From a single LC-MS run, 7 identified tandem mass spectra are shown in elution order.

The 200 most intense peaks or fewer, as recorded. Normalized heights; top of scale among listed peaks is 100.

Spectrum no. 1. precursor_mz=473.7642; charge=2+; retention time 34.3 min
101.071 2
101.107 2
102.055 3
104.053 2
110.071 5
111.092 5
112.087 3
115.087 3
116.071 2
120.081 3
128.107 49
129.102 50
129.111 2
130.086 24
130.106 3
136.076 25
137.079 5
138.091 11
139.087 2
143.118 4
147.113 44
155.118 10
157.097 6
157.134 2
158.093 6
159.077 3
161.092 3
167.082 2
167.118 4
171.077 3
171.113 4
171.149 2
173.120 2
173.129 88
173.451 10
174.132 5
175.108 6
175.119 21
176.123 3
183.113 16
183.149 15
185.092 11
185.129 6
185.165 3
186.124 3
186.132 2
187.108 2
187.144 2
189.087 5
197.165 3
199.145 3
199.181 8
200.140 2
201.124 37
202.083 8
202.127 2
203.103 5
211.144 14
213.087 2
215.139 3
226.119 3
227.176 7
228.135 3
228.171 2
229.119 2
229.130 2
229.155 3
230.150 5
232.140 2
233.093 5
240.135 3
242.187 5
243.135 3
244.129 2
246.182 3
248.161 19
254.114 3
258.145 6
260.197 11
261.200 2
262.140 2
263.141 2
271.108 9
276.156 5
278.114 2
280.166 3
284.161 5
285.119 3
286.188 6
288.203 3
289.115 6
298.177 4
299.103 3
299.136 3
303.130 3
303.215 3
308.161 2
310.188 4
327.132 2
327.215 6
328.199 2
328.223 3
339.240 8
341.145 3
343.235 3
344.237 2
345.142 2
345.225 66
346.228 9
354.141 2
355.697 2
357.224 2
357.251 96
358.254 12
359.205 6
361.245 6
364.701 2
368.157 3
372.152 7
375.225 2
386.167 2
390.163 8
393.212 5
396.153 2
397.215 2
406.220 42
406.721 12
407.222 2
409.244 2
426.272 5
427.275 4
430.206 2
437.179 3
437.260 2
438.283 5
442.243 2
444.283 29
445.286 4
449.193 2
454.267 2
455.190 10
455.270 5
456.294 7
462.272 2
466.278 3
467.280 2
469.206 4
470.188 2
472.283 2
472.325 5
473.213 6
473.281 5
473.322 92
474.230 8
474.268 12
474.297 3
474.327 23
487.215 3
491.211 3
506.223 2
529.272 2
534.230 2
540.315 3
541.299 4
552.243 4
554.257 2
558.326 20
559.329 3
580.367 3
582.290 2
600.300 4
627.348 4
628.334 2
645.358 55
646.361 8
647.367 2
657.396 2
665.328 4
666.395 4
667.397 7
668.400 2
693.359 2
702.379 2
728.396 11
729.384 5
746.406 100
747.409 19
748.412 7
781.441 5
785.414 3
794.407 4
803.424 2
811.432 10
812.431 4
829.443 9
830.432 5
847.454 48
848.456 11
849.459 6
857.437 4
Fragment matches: 101.107 [K immonium]; 129.102 [y1-H2O]; 130.086 [y1-NH3]; 130.106 [y1-H2O 13C]; 147.113 [y1]; 157.097 [internal SP-CO]; 161.092 [internal TS-CO]; 167.082 [internal SP-H2O]; 171.077 [internal TS-H2O]; 173.129 [a2]; 174.132 [a2 13C]; 175.108 [internal TT-CO]; 183.113 [b2-H2O]; 183.149 [internal PL-CO]; 185.092 [internal SP]; 189.087 [internal TS]; 201.124 [b2]; 202.083 [internal SN]; 202.127 [b2 13C]; 203.103 [internal TT]; 211.144 [internal PL]; 242.187 [y2-H2O]; 260.197 [y2]; 261.200 [y2 13C]; 280.166 [internal SPL-H2O]; 284.161 [b3-H2O]; 285.119 [internal TSN-H2O]; 289.115 [internal SNS]; 298.177 [internal SPL]; 299.136 [internal NSP]; 303.130 [internal TSN]; 339.240 [y3-H2O]; 357.251 [y3]; 358.254 [y3 13C]; 364.701 [y7-H2O^2]; 386.167 [internal SNSP]; 390.163 [internal TSNS]; 426.272 [y4-H2O]; 444.283 [y4]; 445.286 [y4 13C]; 540.315 [y5-H2O]; 541.299 [y5-NH3]; 558.326 [y5]; 559.329 [y5 13C]; 627.348 [y6-H2O]; 628.334 [y6-NH3]; 645.358 [y6]; 646.361 [y6 13C]; 647.367 [y6 13C2]; 728.396 [y7-H2O]; 729.384 [y7-NH3]; 746.406 [y7]; 747.409 [y7 13C]; 748.412 [y7 13C2]; 829.443 [y8-H2O]; 830.432 [y8-NH3]; 847.454 [y8]; 848.456 [y8 13C]; 849.459 [y8 13C2]
Match: VTTSNSPLK
Conf.: 99%
Protein match: Uncharacterized protein (HMPREF0397_0735, D5RC00); Location: 81-89

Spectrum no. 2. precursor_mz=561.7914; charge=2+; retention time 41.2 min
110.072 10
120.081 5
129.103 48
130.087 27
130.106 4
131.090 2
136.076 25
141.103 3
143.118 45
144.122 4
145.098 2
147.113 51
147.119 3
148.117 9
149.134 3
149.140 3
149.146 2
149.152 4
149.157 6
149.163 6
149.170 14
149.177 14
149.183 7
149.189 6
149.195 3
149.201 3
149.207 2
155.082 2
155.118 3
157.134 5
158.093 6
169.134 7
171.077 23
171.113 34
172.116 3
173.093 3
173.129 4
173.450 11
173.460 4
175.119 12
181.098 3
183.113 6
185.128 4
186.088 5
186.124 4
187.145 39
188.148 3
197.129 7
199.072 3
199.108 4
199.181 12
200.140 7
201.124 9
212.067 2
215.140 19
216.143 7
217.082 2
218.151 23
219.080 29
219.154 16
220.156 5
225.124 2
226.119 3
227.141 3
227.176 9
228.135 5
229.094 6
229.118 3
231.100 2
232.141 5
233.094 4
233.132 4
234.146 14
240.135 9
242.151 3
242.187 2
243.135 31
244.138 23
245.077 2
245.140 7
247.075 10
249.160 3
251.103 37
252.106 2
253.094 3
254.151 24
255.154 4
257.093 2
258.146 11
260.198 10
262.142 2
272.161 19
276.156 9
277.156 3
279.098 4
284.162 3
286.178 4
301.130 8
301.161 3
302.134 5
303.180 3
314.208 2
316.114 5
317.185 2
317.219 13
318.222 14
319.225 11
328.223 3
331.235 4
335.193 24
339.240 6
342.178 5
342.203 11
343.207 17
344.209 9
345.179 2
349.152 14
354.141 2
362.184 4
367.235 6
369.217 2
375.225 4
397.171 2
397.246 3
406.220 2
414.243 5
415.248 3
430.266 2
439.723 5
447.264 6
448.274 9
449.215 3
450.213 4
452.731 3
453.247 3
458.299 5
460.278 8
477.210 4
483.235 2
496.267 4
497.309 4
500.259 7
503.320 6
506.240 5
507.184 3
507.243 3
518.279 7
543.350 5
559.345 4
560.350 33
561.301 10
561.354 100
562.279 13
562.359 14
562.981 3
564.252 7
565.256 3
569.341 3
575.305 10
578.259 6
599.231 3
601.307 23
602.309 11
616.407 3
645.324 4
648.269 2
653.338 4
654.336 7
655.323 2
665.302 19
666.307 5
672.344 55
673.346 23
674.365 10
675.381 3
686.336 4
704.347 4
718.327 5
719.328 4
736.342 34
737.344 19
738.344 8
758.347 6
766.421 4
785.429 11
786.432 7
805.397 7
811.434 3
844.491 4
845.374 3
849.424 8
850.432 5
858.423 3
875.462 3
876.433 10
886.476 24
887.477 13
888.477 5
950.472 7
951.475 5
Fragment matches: 129.103 [y1-H2O]; 130.087 [y1-NH3]; 130.106 [y1-H2O 13C]; 131.090 [y1-NH3 13C]; 136.076 [Y immonium]; 147.113 [y1]; 148.117 [y1 13C]; 251.103 [a2]; 252.106 [a2 13C]; 258.146 [y2-H2O]; 276.156 [y2]; 277.156 [y2 13C]; 279.098 [b2]; 375.225 [y3]; 503.320 [y4]; 507.184 [b4]; 616.407 [y5]; 844.491 [y7]
Match: DYNNIKVEK
Conf.: 90%
Protein match: DNA mismatch repair protein MutL (mutL, D5RD84); Location: 369-377
Probable co-eluting peptide: AVTIATNM[Oxidation]AGR, 2+, precursor 560.79. Ions: 171.113 [b2]; 175.119 [y1]; 232.141 [y2]; 272.161 [b3]; 303.180 [y3]; 450.213 [y4]; 665.302 [y6]; 736.342 [y7]; 849.424 [y8]; 950.472 [y9]

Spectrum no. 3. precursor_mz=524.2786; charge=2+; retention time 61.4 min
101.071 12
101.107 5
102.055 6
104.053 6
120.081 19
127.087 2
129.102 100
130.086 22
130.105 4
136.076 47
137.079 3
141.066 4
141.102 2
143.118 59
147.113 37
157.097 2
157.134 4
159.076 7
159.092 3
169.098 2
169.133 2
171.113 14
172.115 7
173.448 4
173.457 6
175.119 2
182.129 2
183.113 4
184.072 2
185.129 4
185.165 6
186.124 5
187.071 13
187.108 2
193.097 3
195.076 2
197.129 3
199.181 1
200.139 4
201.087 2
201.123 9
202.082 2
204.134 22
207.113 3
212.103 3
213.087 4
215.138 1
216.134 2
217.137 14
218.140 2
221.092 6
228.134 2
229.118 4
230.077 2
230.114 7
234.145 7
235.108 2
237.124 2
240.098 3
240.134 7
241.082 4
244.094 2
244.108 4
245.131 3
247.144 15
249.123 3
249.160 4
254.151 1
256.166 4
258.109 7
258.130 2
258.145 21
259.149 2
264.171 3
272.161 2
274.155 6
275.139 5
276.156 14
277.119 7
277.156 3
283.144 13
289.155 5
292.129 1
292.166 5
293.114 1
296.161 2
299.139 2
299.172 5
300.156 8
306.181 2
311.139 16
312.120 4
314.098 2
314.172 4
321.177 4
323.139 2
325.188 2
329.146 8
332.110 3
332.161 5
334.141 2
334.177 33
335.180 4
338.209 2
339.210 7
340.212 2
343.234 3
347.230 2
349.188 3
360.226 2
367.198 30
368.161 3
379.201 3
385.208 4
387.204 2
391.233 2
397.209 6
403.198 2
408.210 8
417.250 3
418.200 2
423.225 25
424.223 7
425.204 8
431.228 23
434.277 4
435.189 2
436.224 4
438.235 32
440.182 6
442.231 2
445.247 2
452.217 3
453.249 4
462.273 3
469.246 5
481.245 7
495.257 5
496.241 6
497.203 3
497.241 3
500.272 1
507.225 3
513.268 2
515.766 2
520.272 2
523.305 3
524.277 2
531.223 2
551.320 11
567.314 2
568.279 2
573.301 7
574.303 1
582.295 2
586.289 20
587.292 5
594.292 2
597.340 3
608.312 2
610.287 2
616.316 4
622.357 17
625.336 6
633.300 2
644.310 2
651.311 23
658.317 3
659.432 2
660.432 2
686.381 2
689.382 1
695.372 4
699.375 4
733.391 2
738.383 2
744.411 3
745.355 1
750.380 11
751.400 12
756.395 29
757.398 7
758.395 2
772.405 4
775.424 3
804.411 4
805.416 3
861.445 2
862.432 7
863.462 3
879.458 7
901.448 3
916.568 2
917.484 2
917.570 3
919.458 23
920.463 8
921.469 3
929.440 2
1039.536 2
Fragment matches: 101.107 [a1]; 102.055 [E immonium]; 120.081 [F immonium]; 129.102 [y1-H2O]; 130.086 [y1-NH3]; 130.105 [y1-H2O 13C]; 136.076 [Y immonium]; 137.079 [Y immonium 13C]; 147.113 [y1]; 258.145 [y2-H2O]; 259.149 [y2-H2O 13C]; 264.171 [a2]; 274.155 [b2-H2O]; 275.139 [b2-NH3]; 276.156 [y2]; 292.166 [b2]; 332.161 [b3-NH3]; 334.177 [internal YGI]; 335.180 [internal YGI 13C]; 349.188 [b3]; 423.225 [y3]; 424.223 [internal IYF]; 434.277 [a4]; 440.182 [internal YFE]; 445.247 [b4-NH3]; 462.273 [b4]; 481.245 [internal GIYF]; 497.241 [internal YGIY]; 515.766 [precursor-NH3^2]; 524.277 [precursor^2]; 568.279 [y4-H2O]; 586.289 [y4]; 587.292 [y4 13C]; 597.340 [a5]; 608.312 [b5-NH3]; 625.336 [b5]; 699.375 [y5]; 738.383 [y6-H2O]; 744.411 [a6]; 756.395 [y6]; 757.398 [y6 13C]; 758.395 [y6 13C2]; 772.405 [b6]; 901.448 [b7]; 919.458 [y7]; 920.463 [y7 13C]; 921.469 [y7 13C2]
Match: KYGIYFEK
Conf.: 99%
Protein match: Uncharacterized protein (HMPREF0397_1381, D5RDU6); Location: 27-34

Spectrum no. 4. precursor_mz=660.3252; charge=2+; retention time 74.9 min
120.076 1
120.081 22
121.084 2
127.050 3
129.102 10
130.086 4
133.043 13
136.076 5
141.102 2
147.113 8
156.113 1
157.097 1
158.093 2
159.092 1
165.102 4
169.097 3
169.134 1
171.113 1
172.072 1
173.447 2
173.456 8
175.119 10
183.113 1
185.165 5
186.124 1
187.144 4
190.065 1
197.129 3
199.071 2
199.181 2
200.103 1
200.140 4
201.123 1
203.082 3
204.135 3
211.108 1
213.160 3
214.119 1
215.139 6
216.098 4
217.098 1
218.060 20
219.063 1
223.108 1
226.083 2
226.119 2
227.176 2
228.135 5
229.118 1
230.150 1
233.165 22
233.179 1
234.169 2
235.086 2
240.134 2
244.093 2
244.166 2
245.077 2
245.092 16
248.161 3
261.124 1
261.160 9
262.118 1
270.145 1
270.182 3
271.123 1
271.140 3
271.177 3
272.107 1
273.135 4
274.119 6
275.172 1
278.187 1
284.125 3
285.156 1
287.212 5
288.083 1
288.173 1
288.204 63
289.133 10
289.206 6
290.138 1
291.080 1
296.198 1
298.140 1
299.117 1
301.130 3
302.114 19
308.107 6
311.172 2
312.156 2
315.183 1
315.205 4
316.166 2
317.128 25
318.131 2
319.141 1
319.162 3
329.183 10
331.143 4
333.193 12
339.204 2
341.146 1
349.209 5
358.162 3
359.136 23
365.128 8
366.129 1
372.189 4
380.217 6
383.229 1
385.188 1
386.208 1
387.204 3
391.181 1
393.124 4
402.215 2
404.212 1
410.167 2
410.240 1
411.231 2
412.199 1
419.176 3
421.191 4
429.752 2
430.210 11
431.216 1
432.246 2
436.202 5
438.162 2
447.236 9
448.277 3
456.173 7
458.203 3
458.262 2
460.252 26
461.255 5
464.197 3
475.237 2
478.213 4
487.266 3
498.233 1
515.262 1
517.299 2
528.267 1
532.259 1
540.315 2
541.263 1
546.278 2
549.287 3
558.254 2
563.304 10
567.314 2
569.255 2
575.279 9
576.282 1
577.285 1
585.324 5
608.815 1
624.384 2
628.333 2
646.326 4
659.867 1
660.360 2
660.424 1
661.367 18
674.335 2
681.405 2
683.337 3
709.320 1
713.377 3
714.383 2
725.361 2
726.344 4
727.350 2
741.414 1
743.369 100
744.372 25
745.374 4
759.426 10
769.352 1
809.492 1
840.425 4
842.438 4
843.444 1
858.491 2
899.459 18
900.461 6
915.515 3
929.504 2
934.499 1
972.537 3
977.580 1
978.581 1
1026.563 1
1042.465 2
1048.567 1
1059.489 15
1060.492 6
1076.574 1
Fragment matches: 120.081 [F immonium]; 121.084 [F immonium 13C]; 129.102 [internal GV-CO]; 133.043 [C(cam) immonium]; 141.102 [internal PA-CO]; 157.097 [internal GV]; 158.093 [y1-NH3]; 169.097 [internal PA]; 169.134 [internal VP-CO]; 175.119 [y1]; 190.065 [internal C[Carbamidomethyl]G-CO]; 197.129 [internal VP]; 201.123 [internal DL-CO]; 218.060 [internal C[Carbamidomethyl]G]; 219.063 [internal C[Carbamidomethyl]G 13C]; 229.118 [internal DL]; 233.165 [a2]; 234.169 [a2 13C]; 244.093 [internal ADG]; 261.160 [b2]; 271.177 [y2-NH3]; 284.125 [internal PAD]; 288.083 [internal DGD]; 288.204 [y2]; 289.206 [y2 13C]; 308.107 [internal FC[Carbamidomethyl]]; 317.128 [internal C[Carbamidomethyl]GV]; 318.131 [internal C[Carbamidomethyl]GV 13C]; 341.146 [internal PADG]; 365.128 [internal FC[Carbamidomethyl]G]; 366.129 [internal FC[Carbamidomethyl]G 13C]; 372.189 [y7^2]; 386.208 [y3-NH3]; 421.191 [b3]; 456.173 [internal PADGD]; 460.252 [y4]; 461.255 [y4 13C]; 464.197 [internal FC[Carbamidomethyl]GV]; 478.213 [b4]; 558.254 [y5-NH3]; 569.255 [internal PADGDL]; 575.279 [y5]; 576.282 [y5 13C]; 577.285 [y5 13C2]; 674.335 [b6]; 725.361 [y7-H2O]; 726.344 [y7-NH3]; 727.350 [y7-NH3 13C]; 743.369 [y7]; 744.372 [y7 13C]; 745.374 [y7 13C2]; 842.438 [y8]; 843.444 [y8 13C]; 899.459 [y9]; 900.461 [y9 13C]; 1042.465 [y10-NH3]; 1059.489 [y10]; 1060.492 [y10 13C]
Match: LFC[Carbamidomethyl]GVPADGDLR
Conf.: 99%
Protein match: Urocanate hydratase (hutU, D5RDU2); Location: 237-248

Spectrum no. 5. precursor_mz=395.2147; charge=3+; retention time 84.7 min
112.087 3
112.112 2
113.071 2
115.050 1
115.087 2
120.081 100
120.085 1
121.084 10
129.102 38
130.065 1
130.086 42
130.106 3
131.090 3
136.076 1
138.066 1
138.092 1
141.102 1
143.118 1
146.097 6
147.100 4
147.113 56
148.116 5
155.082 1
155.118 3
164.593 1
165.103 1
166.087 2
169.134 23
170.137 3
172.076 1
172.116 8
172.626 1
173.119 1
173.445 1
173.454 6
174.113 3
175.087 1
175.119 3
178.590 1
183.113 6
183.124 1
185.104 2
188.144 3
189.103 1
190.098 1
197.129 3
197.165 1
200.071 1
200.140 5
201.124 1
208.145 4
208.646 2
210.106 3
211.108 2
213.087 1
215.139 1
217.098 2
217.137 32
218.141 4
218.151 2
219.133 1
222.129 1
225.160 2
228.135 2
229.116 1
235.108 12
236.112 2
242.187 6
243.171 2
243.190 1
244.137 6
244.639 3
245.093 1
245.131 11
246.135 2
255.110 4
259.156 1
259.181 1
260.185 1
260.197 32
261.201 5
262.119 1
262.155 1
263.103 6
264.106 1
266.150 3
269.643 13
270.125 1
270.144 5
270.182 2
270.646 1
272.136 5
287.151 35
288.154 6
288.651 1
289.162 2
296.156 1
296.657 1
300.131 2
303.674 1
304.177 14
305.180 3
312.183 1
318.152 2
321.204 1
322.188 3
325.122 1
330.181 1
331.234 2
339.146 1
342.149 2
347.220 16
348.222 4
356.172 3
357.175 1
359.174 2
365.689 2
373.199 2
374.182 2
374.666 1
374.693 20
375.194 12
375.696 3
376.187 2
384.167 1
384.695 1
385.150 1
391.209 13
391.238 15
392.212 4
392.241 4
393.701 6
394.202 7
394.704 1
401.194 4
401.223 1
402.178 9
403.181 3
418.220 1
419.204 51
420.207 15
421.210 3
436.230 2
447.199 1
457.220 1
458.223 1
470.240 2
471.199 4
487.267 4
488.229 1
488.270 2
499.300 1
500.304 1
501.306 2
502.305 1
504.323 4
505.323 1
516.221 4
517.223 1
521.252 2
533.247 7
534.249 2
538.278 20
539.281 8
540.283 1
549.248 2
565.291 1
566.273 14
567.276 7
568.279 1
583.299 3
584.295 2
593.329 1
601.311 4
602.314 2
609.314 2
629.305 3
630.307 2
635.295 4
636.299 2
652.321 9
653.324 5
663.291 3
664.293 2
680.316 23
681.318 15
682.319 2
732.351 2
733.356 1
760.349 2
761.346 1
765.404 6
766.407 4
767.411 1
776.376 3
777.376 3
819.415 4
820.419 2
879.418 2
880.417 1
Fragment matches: 112.087 [R-NH3 immonium]; 120.081 [F immonium]; 121.084 [F immonium 13C]; 129.102 [y1-H2O]; 130.086 [y1-NH3]; 130.106 [y1-H2O 13C]; 131.090 [y1-NH3 13C]; 147.113 [y1]; 148.116 [y1 13C]; 200.140 [internal NL-CO]; 210.106 [b3^2]; 217.137 [internal LM-CO]; 218.141 [internal LM-CO 13C]; 228.135 [internal NL]; 235.108 [internal DF-CO]; 236.112 [internal DF-CO 13C]; 242.187 [y2-H2O]; 243.171 [y2-NH3]; 243.190 [y2-H2O 13C]; 245.131 [internal LM]; 246.135 [internal LM 13C]; 260.197 [y2]; 261.201 [y2 13C]; 262.119 [internal FN]; 263.103 [internal DF]; 264.106 [internal DF 13C]; 272.136 [internal RD]; 287.151 [b2-NH3]; 288.154 [b2-NH3 13C]; 304.177 [b2]; 305.180 [b2 13C]; 359.174 [internal NLM]; 391.209 [a3]; 391.238 [y3]; 392.212 [a3 13C]; 392.241 [y3 13C]; 401.194 [b3-H2O]; 402.178 [b3-NH3]; 403.181 [b3-NH3 13C]; 419.204 [b3]; 420.207 [b3 13C]; 421.210 [b3 13C2]; 504.323 [y4]; 505.323 [y4 13C]; 533.247 [internal RDFN]; 534.249 [internal RDFN 13C]; 538.278 [a4]; 539.281 [a4 13C]; 540.283 [a4 13C2]; 549.248 [b4-NH3]; 566.273 [b4]; 567.276 [b4 13C]; 568.279 [b4 13C2]; 652.321 [a5]; 653.324 [a5 13C]; 663.291 [b5-NH3]; 664.293 [b5-NH3 13C]; 680.316 [b5]; 681.318 [b5 13C]; 682.319 [b5 13C2]; 776.376 [b6-NH3]; 777.376 [b6-NH3 13C]
Match: FRDFNLMLK
Conf.: 99%
Protein match: HutD-family protein (HMPREF0397_2037, D5RFQ2); Location: 103-111

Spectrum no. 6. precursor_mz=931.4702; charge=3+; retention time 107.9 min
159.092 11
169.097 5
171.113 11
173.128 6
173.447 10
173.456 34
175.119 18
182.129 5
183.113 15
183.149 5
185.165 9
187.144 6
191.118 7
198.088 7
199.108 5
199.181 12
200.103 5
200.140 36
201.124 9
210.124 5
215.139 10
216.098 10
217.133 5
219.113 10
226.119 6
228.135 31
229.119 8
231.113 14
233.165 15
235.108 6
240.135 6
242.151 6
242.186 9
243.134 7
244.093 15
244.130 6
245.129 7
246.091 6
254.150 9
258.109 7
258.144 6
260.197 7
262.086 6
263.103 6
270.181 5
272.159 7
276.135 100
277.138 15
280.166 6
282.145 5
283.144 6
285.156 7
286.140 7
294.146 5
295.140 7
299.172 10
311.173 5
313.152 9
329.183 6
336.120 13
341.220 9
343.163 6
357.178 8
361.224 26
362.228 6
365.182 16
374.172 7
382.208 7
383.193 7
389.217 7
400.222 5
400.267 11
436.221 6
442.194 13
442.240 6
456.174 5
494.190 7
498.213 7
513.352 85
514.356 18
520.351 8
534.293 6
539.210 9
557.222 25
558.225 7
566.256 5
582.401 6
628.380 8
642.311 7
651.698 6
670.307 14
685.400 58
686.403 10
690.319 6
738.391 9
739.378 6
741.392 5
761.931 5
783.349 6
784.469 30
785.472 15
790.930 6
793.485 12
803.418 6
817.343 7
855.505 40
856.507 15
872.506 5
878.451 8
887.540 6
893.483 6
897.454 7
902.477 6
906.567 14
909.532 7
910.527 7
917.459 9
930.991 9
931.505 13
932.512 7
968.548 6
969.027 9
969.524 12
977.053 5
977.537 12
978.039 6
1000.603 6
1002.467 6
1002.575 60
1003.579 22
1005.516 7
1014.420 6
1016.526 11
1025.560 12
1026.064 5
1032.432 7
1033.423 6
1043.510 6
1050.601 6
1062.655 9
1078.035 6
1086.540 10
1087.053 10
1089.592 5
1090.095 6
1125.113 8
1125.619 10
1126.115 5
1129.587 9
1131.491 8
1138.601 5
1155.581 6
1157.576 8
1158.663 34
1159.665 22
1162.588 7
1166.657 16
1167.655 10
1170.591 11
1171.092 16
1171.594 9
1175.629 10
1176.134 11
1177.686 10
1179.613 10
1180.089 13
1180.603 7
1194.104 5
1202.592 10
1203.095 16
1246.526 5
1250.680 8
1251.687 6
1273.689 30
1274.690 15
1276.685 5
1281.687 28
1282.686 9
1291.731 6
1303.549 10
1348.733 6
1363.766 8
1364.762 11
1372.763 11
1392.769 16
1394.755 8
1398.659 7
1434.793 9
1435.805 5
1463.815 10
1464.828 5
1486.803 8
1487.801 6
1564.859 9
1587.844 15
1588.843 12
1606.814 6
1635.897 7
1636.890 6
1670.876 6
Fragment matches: 228.135 [internal AVG]; 276.135 [b3]; 277.138 [b3 13C]; 286.140 [internal GDI]; 295.140 [internal PTN-H2O]; 313.152 [internal PTN]; 343.163 [internal AVGD]; 361.224 [a4]; 362.228 [a4 13C]; 389.217 [b4]; 400.267 [y3]; 442.194 [internal PTNE]; 442.240 [internal GDIR]; 513.352 [y4]; 514.356 [y4 13C]; 557.222 [internal PTNED]; 558.225 [internal PTNED 13C]; 628.380 [y5]; 670.307 [internal PTNEDL]; 685.400 [y6]; 686.403 [y6 13C]; 784.469 [y7]; 785.472 [y7 13C]; 855.505 [y8]; 856.507 [y8 13C]; 1002.575 [y9]; 1003.579 [y9 13C]; 1158.663 [y11]; 1159.665 [y11 13C]; 1170.591 [y22-CH4SO^2]; 1171.092 [y22-CH4SO^2 13C]; 1171.594 [y22-CH4SO^2 13C2]; 1202.592 [y22^2]; 1203.095 [y22^2 13C]; 1273.689 [y12]; 1274.690 [y12 13C]; 1372.763 [y13]; 1486.803 [y14]; 1487.801 [y14 13C]; 1587.844 [y15]; 1588.843 [y15 13C]
Match: AGFIPTNEDLM[Oxidation]TNVDGVFAVGDIRPK
Conf.: 99%
Protein match: Putative alkyl hydroperoxide reductase F subunit (trxB, D5RDF1); Location: 259-284
Probable co-eluting peptide: YGDVWSVMRPEDEVIVNFGHTSVR, 3+, precursor 931.46. Ions: 175.119 [y1]; 336.120 [b3]; 803.418 [y7]; 917.459 [y8]; 1016.526 [y9]

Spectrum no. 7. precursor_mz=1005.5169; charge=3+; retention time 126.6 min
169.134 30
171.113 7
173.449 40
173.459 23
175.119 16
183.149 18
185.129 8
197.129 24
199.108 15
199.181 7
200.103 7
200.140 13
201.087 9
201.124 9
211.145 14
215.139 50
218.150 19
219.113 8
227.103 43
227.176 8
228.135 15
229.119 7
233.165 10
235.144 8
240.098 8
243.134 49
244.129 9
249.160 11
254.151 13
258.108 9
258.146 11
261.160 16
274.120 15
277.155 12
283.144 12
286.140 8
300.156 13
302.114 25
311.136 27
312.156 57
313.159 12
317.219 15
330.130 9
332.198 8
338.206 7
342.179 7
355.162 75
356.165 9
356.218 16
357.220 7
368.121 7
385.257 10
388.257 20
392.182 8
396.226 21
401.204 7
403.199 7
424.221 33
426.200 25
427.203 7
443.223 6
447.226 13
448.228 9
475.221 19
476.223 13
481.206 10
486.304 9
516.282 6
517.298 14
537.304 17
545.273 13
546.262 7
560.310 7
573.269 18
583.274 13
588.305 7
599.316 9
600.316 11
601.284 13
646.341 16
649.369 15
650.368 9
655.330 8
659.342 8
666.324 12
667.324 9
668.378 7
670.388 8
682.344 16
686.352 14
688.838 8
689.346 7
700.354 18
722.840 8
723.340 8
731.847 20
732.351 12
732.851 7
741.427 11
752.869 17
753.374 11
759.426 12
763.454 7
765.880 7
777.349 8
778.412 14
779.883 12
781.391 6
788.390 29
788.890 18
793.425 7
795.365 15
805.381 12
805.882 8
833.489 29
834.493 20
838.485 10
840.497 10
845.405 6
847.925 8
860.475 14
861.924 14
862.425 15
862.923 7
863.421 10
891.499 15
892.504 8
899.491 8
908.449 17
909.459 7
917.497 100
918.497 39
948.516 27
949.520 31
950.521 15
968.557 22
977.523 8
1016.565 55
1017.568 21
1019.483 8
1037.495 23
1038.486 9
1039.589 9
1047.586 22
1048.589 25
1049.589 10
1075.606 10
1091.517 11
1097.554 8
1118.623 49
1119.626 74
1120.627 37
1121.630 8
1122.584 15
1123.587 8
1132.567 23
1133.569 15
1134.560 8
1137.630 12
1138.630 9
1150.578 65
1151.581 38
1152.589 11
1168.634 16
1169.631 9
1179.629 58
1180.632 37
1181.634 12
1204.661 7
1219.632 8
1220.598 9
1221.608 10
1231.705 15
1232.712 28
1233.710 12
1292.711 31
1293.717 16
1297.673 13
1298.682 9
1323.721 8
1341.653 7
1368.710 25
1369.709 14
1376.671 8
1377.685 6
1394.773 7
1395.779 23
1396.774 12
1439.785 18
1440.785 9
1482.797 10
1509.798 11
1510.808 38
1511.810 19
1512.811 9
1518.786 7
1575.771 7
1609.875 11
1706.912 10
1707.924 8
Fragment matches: 200.140 [y2-H2O]; 201.124 [y2-NH3]; 215.139 [a2]; 218.150 [y2]; 243.134 [b2]; 258.146 [internal VGT]; 300.156 [internal LEG]; 317.219 [y3]; 330.130 [internal EEA]; 332.198 [internal AFL]; 338.206 [b3-H2O]; 355.162 [internal PEQ]; 356.165 [internal PEQ 13C]; 356.218 [b3]; 357.220 [b3 13C]; 368.121 [internal HDD]; 388.257 [y4]; 401.204 [internal GTIE]; 426.200 [internal PEQA]; 427.203 [internal PEQA 13C]; 481.206 [internal HDDI]; 517.298 [y5]; 573.269 [internal PEQAF]; 646.341 [y6]; 686.352 [internal PEQAFL]; 688.838 [b12^2]; 689.346 [b12^2 13C]; 752.869 [b13^2]; 753.374 [b13^2 13C]; 759.426 [y7]; 788.390 [b14^2]; 788.890 [b14^2 13C]; 860.475 [y8]; 861.924 [b15^2]; 862.425 [b15^2 13C]; 862.923 [b15^2 13C2]; 863.421 [b15^2 13C3]; 899.491 [y9-H2O]; 917.497 [y9]; 918.497 [y9 13C]; 1016.565 [y10]; 1017.568 [y10 13C]; 1019.483 [b9-H2O]; 1037.495 [b9]; 1122.584 [a10]; 1123.587 [a10 13C]; 1132.567 [b10-H2O]; 1133.569 [b10-H2O 13C]; 1150.578 [b10]; 1151.581 [b10 13C]; 1152.589 [b10 13C2]; 1179.629 [y11]; 1180.632 [y11 13C]; 1181.634 [y11 13C2]; 1292.711 [y12]; 1293.717 [y12 13C]; 1376.671 [b12]; 1377.685 [b12 13C]; 1439.785 [y13]; 1440.785 [y13 13C]; 1510.808 [y14]; 1511.810 [y14 13C]; 1512.811 [y14 13C2]; 1575.771 [b14]
Match: EILEGKHDDIPEQAFLYVGTIEEAVAK
Conf.: 99%
Protein match: ATP synthase subunit beta (atpD, Q8RGE2); Location: 430-456
Probable co-eluting peptide: DWPVDYIAVDAIYTPIR, 2+, precursor 1004.02. Ions: 175.119 [y1]; 302.114 [b2]; 385.257 [y3]; 486.304 [y4]; 649.369 [y5]; 833.489 [y7]; 948.516 [y8]; 1047.586 [y9]; 1118.623 [y10]; 1231.705 [y11]; 1394.773 [y12]; 1509.798 [y13]

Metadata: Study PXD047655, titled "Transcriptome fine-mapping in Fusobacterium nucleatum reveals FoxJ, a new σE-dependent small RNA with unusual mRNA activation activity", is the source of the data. The biological source of the sample is Fusobacterium nucleatum subsp. nucleatum ATCC 23726. Sample conditions: strain: ATCC 23726; material: cells; genome: NZ_CP028109.1. Protease for the digest: trypsin. Which instrument and fragmentation? Orbitrap Fusion and HCD.